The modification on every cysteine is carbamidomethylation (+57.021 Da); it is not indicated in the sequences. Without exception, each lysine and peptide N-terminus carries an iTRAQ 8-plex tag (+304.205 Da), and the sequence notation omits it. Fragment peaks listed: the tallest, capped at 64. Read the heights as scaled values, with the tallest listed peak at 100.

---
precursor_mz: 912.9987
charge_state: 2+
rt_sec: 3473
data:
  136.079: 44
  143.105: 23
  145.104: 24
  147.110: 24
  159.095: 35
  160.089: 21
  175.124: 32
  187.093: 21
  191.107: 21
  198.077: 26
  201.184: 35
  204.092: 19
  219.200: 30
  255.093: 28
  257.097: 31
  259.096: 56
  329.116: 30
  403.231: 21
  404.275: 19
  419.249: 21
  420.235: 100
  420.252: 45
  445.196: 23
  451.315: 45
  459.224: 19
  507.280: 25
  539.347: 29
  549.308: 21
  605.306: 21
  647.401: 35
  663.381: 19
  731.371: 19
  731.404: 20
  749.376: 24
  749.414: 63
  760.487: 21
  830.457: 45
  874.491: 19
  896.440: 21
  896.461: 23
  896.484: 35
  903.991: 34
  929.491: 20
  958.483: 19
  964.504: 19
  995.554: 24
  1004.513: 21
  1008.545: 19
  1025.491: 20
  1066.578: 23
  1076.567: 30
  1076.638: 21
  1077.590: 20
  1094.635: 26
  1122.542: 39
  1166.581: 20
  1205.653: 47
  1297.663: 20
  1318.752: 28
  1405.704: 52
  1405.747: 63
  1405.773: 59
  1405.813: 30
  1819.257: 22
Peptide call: DSLEFVVQWLER
Match confidence: near certain, 99%
Elemental formula: C77[13C]7H129N20[15N]O24 | Precursor error: +5.7 ppm | Backbone bonds with an ion: 6 of 11 | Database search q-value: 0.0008 | Observed mass: 1823.983 Da | Order taken from the database: E4-F5, Q8-R12
Peak labels: 731.371 y(5) | 830.457 y(6) +V | 1205.653 y(9) +EFV | 1405.747 y(11) +SL | 420.235 b(1) +D | 507.280 b(2) +S | 896.461 b(5) +LEF | 995.554 b(6) +V | 903.991 precursor-H2O^2

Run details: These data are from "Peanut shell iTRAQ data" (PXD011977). Sample organism: Arachis hypogaea. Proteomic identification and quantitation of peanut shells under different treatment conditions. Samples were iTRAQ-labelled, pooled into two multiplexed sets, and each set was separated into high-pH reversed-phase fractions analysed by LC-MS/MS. Experimental condition: run type: fraction series; material: shell; extract: high-pH reversed-phase peptide fraction; itraq channels: mixed treatment conditions. Cleavage enzyme: trypsin. The mass spectrometer used for acquisition was TripleTOF 5600.